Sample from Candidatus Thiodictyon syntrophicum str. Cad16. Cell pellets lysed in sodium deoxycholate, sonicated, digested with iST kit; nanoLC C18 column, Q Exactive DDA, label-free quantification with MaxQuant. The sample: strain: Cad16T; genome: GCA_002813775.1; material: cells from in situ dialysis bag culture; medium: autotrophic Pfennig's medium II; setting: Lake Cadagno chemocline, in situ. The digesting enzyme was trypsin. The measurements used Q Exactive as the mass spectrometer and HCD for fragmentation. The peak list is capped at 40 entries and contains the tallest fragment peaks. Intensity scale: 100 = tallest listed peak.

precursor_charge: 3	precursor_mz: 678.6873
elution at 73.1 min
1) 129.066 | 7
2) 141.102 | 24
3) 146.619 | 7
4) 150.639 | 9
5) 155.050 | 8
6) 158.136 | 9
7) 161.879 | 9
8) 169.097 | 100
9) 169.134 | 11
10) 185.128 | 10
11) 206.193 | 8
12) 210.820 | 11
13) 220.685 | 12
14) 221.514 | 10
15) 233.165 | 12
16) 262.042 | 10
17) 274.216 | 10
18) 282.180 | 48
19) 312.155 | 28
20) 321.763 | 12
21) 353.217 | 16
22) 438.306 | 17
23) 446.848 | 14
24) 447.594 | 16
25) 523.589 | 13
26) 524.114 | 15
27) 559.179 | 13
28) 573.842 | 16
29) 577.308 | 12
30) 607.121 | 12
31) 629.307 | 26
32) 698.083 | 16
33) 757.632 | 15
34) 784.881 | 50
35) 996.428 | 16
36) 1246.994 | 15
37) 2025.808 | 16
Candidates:
1) IAPALPVDPMTAHLEAPGHP (0.90)
Mods: none
Mass error: -0.2 ppm
Matched intensity: 27%
Cleavages seen: 5 of 19
Organism: Candidatus Thiodictyon
Stretches of unproven order: I1-A2, P6-D8, P9-P20
Explained peaks: y12^2 = 629.31, y15^2 = 784.88, b2 = 185.13, b3 = 282.18, b4 = 353.22, int PVD = 312.16